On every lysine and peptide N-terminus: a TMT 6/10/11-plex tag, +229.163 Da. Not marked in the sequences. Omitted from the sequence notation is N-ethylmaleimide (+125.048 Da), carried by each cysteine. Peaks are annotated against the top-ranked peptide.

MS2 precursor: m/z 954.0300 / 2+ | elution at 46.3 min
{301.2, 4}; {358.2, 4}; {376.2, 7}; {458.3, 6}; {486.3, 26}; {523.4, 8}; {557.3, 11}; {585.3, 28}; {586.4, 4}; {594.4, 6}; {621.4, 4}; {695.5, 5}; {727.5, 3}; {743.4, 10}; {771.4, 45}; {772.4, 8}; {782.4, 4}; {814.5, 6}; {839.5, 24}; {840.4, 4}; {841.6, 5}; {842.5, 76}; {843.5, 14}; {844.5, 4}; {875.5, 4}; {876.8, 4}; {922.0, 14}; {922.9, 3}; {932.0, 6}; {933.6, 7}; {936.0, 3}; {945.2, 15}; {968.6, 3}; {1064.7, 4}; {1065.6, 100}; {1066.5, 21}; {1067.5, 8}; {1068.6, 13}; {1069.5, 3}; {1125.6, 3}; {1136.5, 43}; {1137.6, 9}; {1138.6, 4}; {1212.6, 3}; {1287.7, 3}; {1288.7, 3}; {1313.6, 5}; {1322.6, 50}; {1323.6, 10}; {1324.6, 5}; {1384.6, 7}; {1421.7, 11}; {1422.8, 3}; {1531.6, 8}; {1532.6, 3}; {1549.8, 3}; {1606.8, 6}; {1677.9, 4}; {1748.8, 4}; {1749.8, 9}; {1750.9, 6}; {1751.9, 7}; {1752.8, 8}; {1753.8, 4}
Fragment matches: 376.2 y1 +K, 523.4 y2 +F, 594.4 y3 +A, 695.5 y4 +T, 782.4 y5 +S, 839.5 y6 +G, 968.6 y7 +E, 1065.6 y8 +P, 1136.5 y9 +A, 1322.6 y10 +W, 1421.7 y11 +V, 1549.8 y12 +Q, 1606.8 y13 +G, 301.2 b1 +A, 486.3 b3 +GQ, 585.3 b4 +V, 771.4 b5 +W, 842.5 b6 +A, 1068.6 b8 +PE, 1125.6 b9 +G, 1212.6 b10 +S, 1313.6 b11 +T, 1384.6 b12 +A, 458.3 a3, 557.3 a4, 743.4 a5, 814.5 a6, 945.2 p-H2O++, 586.4 b4 isotope, 772.4 b5 isotope, 840.4 y6 isotope, 843.5 b6 isotope, 1066.5 y8 isotope, 1069.5 b8 isotope, 1137.6 y9 isotope, 1323.6 y10 isotope, 1422.8 y11 isotope
Peptide call: AGQVWAPEGSTAFK (99%)
Matched intensity: 81%
Backbone bonds with an ion: 13 of 13
Organism: Mus musculus
Observed mass: 1906.045 Da

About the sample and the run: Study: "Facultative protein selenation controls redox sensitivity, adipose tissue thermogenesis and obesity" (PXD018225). The origin of the sample is Mus musculus. Proteins were proteolysed with trypsin. Spectra were acquired by CID fragmentation; the instrument was LTQ Orbitrap Velos. MS2 resolution: low (0.5 m/z tolerance).